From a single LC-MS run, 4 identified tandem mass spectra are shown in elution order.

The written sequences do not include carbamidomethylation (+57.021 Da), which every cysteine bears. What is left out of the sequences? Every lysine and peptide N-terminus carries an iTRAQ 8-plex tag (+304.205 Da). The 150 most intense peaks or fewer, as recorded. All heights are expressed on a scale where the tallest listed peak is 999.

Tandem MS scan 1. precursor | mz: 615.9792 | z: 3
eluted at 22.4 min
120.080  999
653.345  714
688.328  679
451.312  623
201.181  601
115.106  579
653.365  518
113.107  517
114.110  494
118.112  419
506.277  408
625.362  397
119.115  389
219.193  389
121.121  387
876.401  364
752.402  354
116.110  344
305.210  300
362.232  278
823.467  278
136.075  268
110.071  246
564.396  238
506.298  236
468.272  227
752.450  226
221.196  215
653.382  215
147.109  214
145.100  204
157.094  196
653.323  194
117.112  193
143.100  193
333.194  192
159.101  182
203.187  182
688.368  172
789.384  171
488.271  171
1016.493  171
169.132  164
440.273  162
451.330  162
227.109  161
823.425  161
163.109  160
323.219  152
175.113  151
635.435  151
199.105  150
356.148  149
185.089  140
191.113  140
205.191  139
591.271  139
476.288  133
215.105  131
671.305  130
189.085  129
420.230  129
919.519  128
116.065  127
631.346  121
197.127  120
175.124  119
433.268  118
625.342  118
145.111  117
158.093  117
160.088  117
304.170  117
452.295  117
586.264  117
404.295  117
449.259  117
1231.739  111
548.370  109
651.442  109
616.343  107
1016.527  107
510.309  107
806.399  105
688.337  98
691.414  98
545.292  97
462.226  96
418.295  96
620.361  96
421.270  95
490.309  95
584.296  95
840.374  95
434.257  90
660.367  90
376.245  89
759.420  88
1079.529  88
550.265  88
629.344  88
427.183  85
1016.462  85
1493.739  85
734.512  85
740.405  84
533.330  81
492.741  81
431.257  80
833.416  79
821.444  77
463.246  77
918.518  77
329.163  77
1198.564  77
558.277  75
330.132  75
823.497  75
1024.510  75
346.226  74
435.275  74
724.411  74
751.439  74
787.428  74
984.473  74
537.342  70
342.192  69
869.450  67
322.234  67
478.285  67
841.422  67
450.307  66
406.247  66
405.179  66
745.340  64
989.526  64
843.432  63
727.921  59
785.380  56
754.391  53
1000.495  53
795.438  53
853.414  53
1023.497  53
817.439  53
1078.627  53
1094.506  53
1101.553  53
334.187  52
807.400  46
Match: GSGFVAFSTPEEASR [almost certain]
Elemental formula: C74[13C]7H124N21[15N]O27
Fragment ions: 113.11 [tag reporter], 114.11 [tag reporter], 115.11 [tag reporter], 116.11 [tag reporter], 117.11 [tag reporter], 118.11 [tag reporter], 119.12 [tag reporter], 121.12 [tag reporter], 158.09 [y1-NH3], 305.21 [intact tag], 333.19 [y3], 362.23 [b1], 421.27 [a2], 431.26 [b2-H2O], 449.26 [b2], 462.23 [y4], 478.29 [a3], 488.27 [b3-H2O], 591.27 [y5], 625.36 [a4], 653.37 [b4], 671.31 [y6-NH3], 688.33 [y6], 789.38 [y7], 823.47 [b6], 876.40 [y8], 1094.51 [y10]

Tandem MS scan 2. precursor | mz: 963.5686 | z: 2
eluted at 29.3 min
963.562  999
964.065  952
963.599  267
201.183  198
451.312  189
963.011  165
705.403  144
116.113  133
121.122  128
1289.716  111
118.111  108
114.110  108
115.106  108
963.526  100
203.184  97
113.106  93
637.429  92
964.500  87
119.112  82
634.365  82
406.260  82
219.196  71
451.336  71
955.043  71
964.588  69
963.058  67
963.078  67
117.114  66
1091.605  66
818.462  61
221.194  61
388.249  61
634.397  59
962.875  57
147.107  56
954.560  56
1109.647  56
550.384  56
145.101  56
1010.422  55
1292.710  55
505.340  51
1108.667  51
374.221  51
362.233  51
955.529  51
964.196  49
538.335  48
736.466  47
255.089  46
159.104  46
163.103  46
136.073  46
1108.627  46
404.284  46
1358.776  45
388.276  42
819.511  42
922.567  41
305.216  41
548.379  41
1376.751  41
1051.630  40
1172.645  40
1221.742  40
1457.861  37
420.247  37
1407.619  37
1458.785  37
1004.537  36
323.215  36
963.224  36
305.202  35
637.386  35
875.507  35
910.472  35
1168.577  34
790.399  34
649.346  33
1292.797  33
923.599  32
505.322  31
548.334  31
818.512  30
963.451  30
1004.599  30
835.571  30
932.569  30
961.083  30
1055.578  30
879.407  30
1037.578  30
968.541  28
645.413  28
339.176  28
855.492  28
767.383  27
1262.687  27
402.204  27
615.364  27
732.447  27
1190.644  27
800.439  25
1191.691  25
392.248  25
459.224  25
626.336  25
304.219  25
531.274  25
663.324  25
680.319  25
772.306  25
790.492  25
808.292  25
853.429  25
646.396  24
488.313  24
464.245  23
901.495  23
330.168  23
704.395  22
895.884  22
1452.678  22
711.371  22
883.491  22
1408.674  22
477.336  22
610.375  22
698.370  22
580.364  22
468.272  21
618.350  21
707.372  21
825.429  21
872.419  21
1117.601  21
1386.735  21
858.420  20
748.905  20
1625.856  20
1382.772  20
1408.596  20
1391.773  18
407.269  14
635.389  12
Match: TVEAIGESVVSVK [almost certain]
Elemental formula: C71[13C]14H148N20[15N]2O27; Taxon: Arachis hypogaea
Fragment ions: 113.11 [tag reporter], 114.11 [tag reporter], 115.11 [tag reporter], 116.11 [tag reporter], 117.11 [tag reporter], 118.11 [tag reporter], 119.11 [tag reporter], 121.12 [tag reporter], 406.26 [b1], 451.31 [y1], 477.34 [a2], 505.32 [b2], 550.38 [y2], 634.37 [b3], 637.43 [y3], 705.40 [b4], 818.51 [y5-NH3], 835.57 [y5], 875.51 [b6], 922.57 [y6], 954.56 [parent-H2O^2], 955.04 [parent-NH3^2], 963.56 [parent^2], 964.07 [parent^2 isotope], 1004.54 [b7], 1051.63 [y7], 1091.61 [b8], 1108.67 [y8], 1172.65 [b9-H2O], 1190.64 [b9], 1221.74 [y9], 1289.72 [b10], 1292.80 [y10], 1376.75 [b11]

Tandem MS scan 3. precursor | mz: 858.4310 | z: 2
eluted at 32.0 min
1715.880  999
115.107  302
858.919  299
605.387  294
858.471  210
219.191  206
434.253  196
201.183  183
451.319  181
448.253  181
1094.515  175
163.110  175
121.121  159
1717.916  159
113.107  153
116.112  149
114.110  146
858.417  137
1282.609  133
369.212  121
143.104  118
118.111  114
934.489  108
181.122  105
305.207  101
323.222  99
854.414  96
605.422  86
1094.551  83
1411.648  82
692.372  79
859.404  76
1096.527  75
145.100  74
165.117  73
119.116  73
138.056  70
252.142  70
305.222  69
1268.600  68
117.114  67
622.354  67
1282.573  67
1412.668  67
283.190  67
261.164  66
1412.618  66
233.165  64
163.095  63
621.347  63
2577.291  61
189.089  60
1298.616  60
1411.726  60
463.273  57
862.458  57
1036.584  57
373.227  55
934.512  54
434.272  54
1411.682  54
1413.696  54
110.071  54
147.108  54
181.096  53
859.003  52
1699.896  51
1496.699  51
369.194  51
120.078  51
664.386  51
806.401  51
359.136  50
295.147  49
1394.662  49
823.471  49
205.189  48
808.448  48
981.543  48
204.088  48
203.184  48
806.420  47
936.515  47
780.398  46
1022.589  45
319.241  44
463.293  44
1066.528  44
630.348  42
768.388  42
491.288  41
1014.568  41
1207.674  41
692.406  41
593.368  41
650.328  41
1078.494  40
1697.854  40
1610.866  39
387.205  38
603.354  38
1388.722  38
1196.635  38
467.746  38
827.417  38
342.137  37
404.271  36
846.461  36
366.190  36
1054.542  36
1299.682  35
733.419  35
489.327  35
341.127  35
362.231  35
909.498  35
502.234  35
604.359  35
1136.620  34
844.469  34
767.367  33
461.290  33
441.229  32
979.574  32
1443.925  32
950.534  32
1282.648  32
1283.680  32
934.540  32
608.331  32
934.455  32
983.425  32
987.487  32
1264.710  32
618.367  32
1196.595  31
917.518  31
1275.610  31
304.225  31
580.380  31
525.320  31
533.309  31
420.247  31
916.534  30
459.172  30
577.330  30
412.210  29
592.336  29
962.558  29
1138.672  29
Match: EWLESGFDSVSR [highly likely]
Elemental formula: C69[13C]7H114N19[15N]O25
Fragment ions: 113.11 [tag reporter], 114.11 [tag reporter], 115.11 [tag reporter], 116.11 [tag reporter], 117.11 [tag reporter], 118.11 [tag reporter], 119.12 [tag reporter], 121.12 [tag reporter], 434.25 [b1], 448.25 [y4], 592.34 [a2], 733.42 [b3], 767.37 [y7], 854.41 [y8], 862.46 [b4], 983.43 [y9], 1096.53 [y10], 1268.60 [b8], 1282.61 [y11]

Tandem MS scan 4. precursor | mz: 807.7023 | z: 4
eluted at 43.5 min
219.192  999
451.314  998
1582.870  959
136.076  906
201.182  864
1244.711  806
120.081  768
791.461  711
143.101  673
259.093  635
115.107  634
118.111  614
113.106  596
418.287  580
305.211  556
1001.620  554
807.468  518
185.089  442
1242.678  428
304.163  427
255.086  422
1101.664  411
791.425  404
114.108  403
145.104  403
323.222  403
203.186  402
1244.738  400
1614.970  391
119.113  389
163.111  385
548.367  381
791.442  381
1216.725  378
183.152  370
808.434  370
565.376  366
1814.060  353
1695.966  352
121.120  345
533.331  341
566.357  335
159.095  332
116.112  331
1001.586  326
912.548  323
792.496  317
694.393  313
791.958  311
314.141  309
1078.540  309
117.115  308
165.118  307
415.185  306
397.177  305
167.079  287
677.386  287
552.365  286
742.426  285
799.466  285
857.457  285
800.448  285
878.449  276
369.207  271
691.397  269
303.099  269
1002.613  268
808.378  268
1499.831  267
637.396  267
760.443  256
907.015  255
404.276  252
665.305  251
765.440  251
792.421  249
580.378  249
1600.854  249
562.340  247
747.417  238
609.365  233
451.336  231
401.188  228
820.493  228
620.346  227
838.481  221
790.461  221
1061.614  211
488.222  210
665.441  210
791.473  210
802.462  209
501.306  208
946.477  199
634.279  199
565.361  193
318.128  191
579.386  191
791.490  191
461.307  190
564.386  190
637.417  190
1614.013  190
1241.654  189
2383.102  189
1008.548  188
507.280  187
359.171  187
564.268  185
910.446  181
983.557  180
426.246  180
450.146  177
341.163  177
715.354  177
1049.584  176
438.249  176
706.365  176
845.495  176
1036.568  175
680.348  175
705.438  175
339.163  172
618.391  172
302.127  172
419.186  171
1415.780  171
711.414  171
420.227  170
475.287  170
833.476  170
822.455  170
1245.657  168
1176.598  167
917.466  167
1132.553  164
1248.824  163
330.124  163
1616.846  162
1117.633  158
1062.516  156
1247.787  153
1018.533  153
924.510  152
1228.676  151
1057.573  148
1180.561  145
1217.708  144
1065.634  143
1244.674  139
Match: LFPHLFGQPSATLVPSETPLPDQK [almost certain]
Elemental formula: C136[13C]14H235N35[15N]2O41; Taxon: Arachis hypogaea
Fragment ions: 113.11 [tag reporter], 114.11 [tag reporter], 115.11 [tag reporter], 116.11 [tag reporter], 117.12 [tag reporter], 118.11 [tag reporter], 119.11 [tag reporter], 121.12 [tag reporter], 305.21 [intact tag], 318.13 [internal SET], 418.29 [b1], 451.31 [y1], 501.31 [y6^2], 562.34 [y2-NH3], 565.36 [b2], 579.39 [y2], 677.39 [y3-NH3], 680.35 [internal PHLFGQ], 694.39 [y3], 791.46 [y4], 799.47 [b4], 907.02 [b14^2], 912.55 [b5], 983.56 [y16-H2O^2], 1001.59 [y6], 1244.71 [b8], 1415.78 [y10], 1499.83 [b11], 1582.87 [b12-H2O], 1600.85 [b12], 1695.97 [b13-H2O]

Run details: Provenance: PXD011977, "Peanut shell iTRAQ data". Organism(s): Arachis hypogaea. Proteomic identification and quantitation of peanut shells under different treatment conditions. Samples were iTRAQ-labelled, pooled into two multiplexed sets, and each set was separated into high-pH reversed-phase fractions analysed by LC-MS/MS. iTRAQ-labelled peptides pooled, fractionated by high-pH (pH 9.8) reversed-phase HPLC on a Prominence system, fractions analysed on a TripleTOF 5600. Sample details: run type: fraction series; material: shell; extract: high-pH reversed-phase peptide fraction; itraq channels: mixed treatment conditions. Digestion enzyme: trypsin. Instrument = TripleTOF 5600.